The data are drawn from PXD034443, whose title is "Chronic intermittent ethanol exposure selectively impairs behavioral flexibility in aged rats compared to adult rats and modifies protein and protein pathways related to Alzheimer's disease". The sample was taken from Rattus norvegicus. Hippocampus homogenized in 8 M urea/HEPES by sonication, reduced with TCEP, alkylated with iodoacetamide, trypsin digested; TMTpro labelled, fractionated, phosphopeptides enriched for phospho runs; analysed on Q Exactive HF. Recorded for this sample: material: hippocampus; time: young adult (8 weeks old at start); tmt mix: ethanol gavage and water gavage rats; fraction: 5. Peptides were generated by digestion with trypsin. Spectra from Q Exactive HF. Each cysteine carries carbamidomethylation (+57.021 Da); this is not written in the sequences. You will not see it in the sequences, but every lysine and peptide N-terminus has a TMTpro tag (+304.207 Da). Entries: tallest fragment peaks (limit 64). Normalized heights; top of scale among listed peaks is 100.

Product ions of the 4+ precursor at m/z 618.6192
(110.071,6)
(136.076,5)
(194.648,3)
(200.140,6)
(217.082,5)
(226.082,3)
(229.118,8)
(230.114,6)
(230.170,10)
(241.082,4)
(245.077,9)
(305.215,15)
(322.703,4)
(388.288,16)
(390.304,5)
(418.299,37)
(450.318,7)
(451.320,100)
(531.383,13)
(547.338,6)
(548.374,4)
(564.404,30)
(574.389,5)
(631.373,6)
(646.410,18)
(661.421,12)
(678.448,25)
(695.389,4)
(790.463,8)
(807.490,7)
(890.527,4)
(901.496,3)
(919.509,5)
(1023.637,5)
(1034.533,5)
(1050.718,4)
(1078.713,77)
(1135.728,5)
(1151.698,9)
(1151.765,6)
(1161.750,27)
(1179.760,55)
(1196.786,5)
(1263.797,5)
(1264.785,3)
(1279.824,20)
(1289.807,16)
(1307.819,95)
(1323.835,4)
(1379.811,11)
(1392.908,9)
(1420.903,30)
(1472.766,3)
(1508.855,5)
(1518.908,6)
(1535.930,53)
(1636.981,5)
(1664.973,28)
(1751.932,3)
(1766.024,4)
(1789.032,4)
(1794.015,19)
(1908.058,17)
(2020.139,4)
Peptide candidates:
  IIDKTQLDEENLK: 0.99
Calculated monoisotopic mass: 2470.4464 Da
Intensity explained: 83%
Backbone bonds with an ion: 12 of 12
Species: Rattus norvegicus
Precursor neutral mass: 2470.448 Da
Labelled peaks: 451.32 y1, 1307.82 b6, 1078.71 b4, 1179.76 b5, 1535.93 b8, 418.30 b1, 1420.90 b7, 564.40 y2, 1664.97 b9, 1161.75 b5-H2O, 678.45 y3, 1279.82 a6, 1794.02 b10, 646.41 b3, 1908.06 b11, 1289.81 b6-H2O, 305.22 cleaved tag, 531.38 b2, 661.42 y3-NH3, 245.08 int. DE, 1392.91 a7, 790.46 y4-NH3, 229.12 int. ID, 807.49 y4, 1151.77 a5, 230.11 int. TQ, 1518.91 b8-NH3, 217.08 int. DE-CO, 390.30 a1, 919.51 y5-NH3, 1636.98 a9, 1034.53 y6-NH3, 1766.02 a10, 1050.72 a4